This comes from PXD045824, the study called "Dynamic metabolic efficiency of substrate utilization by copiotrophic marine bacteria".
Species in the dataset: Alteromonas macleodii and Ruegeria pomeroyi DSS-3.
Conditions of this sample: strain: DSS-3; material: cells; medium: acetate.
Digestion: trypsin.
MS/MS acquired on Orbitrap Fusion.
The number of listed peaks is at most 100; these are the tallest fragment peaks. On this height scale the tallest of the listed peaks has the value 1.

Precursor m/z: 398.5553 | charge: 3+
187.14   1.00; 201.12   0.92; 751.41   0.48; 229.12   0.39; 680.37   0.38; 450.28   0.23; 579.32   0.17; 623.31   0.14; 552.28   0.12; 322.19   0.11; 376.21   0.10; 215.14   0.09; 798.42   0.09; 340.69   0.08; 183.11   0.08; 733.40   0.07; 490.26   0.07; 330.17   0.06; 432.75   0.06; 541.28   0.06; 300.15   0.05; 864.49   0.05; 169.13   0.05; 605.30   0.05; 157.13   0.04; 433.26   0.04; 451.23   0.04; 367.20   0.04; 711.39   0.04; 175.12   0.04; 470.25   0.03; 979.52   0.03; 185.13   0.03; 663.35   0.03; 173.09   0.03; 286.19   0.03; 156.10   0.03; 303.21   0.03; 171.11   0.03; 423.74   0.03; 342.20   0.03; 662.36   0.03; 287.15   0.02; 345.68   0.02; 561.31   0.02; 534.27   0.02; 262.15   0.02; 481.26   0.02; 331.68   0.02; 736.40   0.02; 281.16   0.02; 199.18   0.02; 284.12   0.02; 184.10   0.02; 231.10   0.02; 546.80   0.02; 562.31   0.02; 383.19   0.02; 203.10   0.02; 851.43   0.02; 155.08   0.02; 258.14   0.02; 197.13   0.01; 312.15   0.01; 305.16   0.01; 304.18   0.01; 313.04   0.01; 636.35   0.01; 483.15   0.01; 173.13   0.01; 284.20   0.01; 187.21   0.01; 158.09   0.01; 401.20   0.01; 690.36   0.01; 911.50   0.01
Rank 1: TLDLATEFRK (almost certain, 99%)
Chemical formula: C53H88N14O17
Mass error: -0.9 ppm
Precursor neutral mass: 1192.644 Da
Peak assignments: {"303.21": "y2 +RK", "450.28": "y3 +F", "579.32": "y4 +E", "680.37": "y5 +T", "340.69": "y5 2+", "751.41": "y6 +A", "376.21": "y6 2+", "864.49": "y7 +L", "432.75": "y7 2+", "979.52": "y8 +D", "490.26": "y8 2+", "546.80": "y9 2+ +L", "215.14": "b2 +TL", "330.17": "b3 +D", "286.19": "y2-NH3", "561.31": "y4-H2O", "281.16": "y4-H2O 2+", "662.36": "y5-H2O", "663.35": "y5-NH3", "331.68": "y5-H2O 2+", "733.40": "y6-H2O", "367.20": "y6-H2O 2+", "423.74": "y7-H2O 2+", "481.26": "y8-H2O 2+", "197.13": "b2-H2O", "312.15": "b3-H2O", "187.14": "a2", "155.08": "AT-H2O internal", "157.13": "LA-CO internal", "173.09": "AT internal", "185.13": "LA internal", "201.12": "LD-CO internal", "203.10": "TE-CO internal", "229.12": "LD internal", "231.10": "TE internal", "300.15": "DLA internal", "304.18": "FR internal", "342.20": "LDL internal", "401.20": "DLAT internal", "534.27": "TEFR internal"}